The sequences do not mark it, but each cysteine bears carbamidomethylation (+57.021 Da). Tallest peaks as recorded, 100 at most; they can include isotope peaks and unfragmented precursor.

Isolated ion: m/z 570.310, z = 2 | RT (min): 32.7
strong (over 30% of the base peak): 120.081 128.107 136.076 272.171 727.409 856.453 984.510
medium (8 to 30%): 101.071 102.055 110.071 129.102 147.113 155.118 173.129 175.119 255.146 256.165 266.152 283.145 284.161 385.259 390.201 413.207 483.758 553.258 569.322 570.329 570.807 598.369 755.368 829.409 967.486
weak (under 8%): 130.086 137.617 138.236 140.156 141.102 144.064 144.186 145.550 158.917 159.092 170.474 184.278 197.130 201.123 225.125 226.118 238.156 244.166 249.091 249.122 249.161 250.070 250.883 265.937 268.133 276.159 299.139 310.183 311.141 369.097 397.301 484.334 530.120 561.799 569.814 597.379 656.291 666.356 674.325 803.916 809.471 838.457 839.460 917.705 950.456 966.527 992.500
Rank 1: (+42.01)-IQEENVIPR (firm, 99%)
Chemical formula: C49H82N14O17; Calculated mass: 1138.5982 Da; From protein: Leucine-rich PPR motif-containing protein, mitochondrial (LRPPRC, P42704); Organism: Homo sapiens; Residues whose order the peaks leave open: none
Assignments: {"101.071": "immonium Q", "102.055": "immonium E", "128.107": "a1", "175.119": "y1", "255.146": "y2-NH3", "256.165": "a2", "266.152": "b2-H2O", "272.171": "y2", "284.161": "b2", "385.259": "y3", "413.207": "b3", "483.758": "y8-H2O++", "484.334": "y4", "561.799": "precursor-NH3++", "598.369": "y5", "656.291": "b5", "727.409": "y6", "755.368": "b6", "838.457": "y7-H2O", "839.460": "y7-H2O isotope", "856.453": "y7", "967.486": "y8-NH3", "984.510": "y8"}

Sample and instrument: The sample was sourced from Homo sapiens. The protease here was trypsin. Frag. method: HCD.